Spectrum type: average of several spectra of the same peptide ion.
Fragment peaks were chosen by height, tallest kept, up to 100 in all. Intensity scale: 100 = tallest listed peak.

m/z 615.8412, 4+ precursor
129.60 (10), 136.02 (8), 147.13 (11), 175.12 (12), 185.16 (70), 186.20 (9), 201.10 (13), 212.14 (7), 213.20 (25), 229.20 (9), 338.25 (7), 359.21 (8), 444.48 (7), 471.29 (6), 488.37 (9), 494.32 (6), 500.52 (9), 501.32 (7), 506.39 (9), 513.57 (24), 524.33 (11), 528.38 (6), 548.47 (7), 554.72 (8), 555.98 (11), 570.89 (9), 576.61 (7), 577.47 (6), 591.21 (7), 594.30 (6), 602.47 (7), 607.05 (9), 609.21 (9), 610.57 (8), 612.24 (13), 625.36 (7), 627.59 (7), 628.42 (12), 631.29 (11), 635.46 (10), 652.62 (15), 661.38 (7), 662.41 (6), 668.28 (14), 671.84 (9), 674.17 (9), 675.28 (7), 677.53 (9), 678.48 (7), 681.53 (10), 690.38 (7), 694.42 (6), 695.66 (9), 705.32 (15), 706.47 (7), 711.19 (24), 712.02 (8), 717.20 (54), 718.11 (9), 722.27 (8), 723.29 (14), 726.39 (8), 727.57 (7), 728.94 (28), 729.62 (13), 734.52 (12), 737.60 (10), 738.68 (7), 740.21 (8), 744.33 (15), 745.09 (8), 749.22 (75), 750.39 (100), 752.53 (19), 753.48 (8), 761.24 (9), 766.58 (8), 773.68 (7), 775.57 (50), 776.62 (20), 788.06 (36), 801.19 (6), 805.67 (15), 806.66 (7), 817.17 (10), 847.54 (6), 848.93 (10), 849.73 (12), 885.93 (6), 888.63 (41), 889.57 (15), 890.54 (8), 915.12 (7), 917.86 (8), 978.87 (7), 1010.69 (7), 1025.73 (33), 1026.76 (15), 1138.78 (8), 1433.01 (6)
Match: VLVEEGHSIPNM(ox)IHIFQLIVR [almost certain, 99%]
Mods: oxidation on M12 | Molecular formula: C112H182N30O30S | Calculated monoisotopic mass: 2459.3359 Da | Cleavages seen: 16 of 20
Peak identities: y1 = 175.12, y4 = 500.52, y5 = 628.42, y6 = 775.57, y7 = 888.63, y8 = 1025.73, y8(2+) = 513.57, y9 = 1138.78, y12(2+) = 749.22, y13(2+) = 805.67, y14(2+) = 848.93, y15(2+) = 917.86, y16(3+) = 631.29, y17(2+) = 1010.69, y17(3+) = 674.17, y18(3+) = 717.20, y19(3+) = 750.39, y20(3+) = 788.06, b2 = 213.20, b6 = 627.59, a2 = 185.16, y6 13C = 776.62, y7 13C = 889.57, y8 13C = 1026.76

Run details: Species sampled: Zea mays. Fragmentation mode: HCD. The fragment scans are low resolution (about ±0.5 m/z).